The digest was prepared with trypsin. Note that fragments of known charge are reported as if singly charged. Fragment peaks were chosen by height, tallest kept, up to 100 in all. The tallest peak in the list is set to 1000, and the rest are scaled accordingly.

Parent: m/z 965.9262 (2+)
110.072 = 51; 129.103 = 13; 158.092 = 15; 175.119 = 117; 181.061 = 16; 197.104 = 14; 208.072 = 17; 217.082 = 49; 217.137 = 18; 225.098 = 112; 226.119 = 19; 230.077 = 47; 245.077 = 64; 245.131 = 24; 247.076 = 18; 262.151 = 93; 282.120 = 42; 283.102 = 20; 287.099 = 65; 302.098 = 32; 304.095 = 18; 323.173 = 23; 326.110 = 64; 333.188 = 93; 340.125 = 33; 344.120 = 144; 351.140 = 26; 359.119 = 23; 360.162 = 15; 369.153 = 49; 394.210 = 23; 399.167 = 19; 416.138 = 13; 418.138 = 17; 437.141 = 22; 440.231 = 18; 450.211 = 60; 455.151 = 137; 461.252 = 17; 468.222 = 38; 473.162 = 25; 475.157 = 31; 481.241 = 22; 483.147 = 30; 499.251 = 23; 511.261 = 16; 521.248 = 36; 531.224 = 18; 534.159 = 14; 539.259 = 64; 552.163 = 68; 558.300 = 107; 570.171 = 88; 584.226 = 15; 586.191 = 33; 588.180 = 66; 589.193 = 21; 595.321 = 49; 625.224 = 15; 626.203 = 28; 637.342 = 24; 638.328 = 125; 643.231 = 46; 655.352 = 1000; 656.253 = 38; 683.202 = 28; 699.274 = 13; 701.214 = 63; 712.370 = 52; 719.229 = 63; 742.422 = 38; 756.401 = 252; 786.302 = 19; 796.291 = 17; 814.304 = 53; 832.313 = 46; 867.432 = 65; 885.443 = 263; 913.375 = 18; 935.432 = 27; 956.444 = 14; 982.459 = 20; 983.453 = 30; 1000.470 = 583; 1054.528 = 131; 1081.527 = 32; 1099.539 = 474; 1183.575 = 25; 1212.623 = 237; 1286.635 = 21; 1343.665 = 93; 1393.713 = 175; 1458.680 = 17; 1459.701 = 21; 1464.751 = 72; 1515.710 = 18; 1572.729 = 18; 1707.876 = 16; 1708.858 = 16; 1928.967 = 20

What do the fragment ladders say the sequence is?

A neutral mass of 1929.838 Da follows from the precursor at m/z 965.9262 with charge 2+.

y series, reading in from the C-terminus, initial value water plus a proton (19.018):
y1 175.119: +156.101 = R
y2 262.151: +87.032 = S
y3 333.188: +71.037 = A
y5 558.300: +225.112 = maybe P + Q; order not shown
y6 655.352: +97.052 = P
y7 756.401: +101.049 = T
y8 885.443: +129.042 = E
y9 1000.470: +115.027 = D
y10 1099.539: +99.069 = V
y11 1212.623: +113.084 = L/I
y12 1343.665: +131.042 = M
y13 1458.680: +115.015 = D
y14 1515.710: +57.030 = G
y15 1572.729: +57.019 = G
From: last y ion; to: whole peptide (MH+); difference: 358.12 = an unresolved gap

b series from the N-terminal end, starting value H+ (1.007):
b2 245.077: +244.070 = maybe D + E, or M(+15.99) + P; order not shown
b3 302.098: +57.021 = G
b4 359.119: +57.021 = G
b5 416.138: +57.019 = G
b6 473.162: +57.024 = G
b8 719.229: +246.067 = maybe D + M; order not shown
b9 832.313: +113.084 = L/I

Reading, N- to C-terminus: [gap 244.070]GGGGDMLVDETP[gap 225.112]ASR (unresolved stretches are given as masses). I and L are not distinguished.

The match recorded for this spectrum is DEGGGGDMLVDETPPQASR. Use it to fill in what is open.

244.070 Da is DE, whose residues add up to 244.070.
225.112 Da is PQ, whose residues add up to 225.111.
The whole peptide comes to 1929.837 Da, against 1929.838 measured.

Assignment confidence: 0.99
Assigned peaks: 175.119 [y1], 262.151 [y2], 333.188 [y3], 558.300 [y5], 655.352 [y6], 756.401 [y7], 885.443 [y8], 1000.470 [y9], 1099.539 [y10], 1212.623 [y11], 1343.665 [y12], 1458.680 [y13], 1515.710 [y14], 1572.729 [y15], 245.077 [b2], 302.098 [b3], 359.119 [b4], 416.138 [b5], 473.162 [b6], 719.229 [b8], 832.313 [b9], 158.092 [y1-17], 637.342 [y6-18], 638.328 [y6-17], 867.432 [y8-18], 982.459 [y9-18], 1081.527 [y10-18], 455.151 [b6-18], 701.214 [b8-18], 814.304 [b9-18], 913.375 [b10-18], 217.082 [a2], 217.137 [ML-28 internal], 226.119 [PQ internal], 230.077 [GGD internal], 245.131 [ML internal], 247.076 [DM internal], 287.099 [GGGD internal], 304.095 [GDM internal], 323.173 [PPQ internal], 360.162 [DML internal], 394.210 [PPQA internal], 481.241 [PPQAS internal]